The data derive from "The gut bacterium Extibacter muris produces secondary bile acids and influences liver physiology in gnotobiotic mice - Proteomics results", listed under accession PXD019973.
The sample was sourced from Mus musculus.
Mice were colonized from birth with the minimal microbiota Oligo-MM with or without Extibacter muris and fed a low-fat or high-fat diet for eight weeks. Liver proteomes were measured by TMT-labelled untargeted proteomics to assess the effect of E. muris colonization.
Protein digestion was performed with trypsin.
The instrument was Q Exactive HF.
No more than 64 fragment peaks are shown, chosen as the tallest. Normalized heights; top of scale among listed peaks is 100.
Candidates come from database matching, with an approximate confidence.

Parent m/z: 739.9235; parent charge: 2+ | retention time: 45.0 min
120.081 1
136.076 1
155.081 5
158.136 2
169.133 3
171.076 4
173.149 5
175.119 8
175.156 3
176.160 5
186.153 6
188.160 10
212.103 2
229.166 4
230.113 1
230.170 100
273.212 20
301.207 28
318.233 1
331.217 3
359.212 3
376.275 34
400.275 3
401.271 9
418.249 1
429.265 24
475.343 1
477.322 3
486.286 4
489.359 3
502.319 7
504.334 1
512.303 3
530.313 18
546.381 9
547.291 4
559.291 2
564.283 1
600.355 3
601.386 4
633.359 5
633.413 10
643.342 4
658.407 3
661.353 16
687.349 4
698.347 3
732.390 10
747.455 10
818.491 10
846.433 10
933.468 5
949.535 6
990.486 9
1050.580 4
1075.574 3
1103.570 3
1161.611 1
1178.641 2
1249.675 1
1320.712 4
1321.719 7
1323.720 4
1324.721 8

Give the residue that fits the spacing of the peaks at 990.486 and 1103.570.
A difference of 113.084 is observed; it matches leucine or isoleucine (L/I), residue mass 113.084.

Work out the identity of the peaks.
376.275: y1 +K[TMT6plex]; 489.359: y2 +I; 546.381: y3 +G; 633.413: y4 +S; 747.455: y5 +N; 818.491: y6 +A; 949.535: y7 +M; 1050.580: y8 +T; 1178.641: y9 +Q; 301.207: b1 +[TMT6plex]-A; 429.265: b2 +Q; 530.313: b3 +T; 661.353: b4 +M; 732.390: b5 +A; 846.433: b6 +N; 933.468: b7 +S; 990.486: b8 +G; 1103.570: b9 +I; 1161.611: y9-NH3; 512.303: b3-H2O; 643.342: b4-H2O; 273.212: a1; 401.271: a2; 502.319: a3; 633.359: a4; 1075.574: a9; 212.103: internal QT-H2O; 230.113: internal QT; 230.170: intact tag

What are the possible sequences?
[TMT6plex]-AQTMANSGIK[TMT6plex]
Assignment confidence: 0.99

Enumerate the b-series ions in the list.
b1, b2, b3, b4, b5, b6, b7, b8 and b9.

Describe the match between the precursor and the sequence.
The deviation from the calculated m/z of 739.9237 is -0.3 ppm.

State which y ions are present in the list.
y1, y2, y3, y4, y5, y6, y7, y8 and y9.

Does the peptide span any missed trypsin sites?
It has none.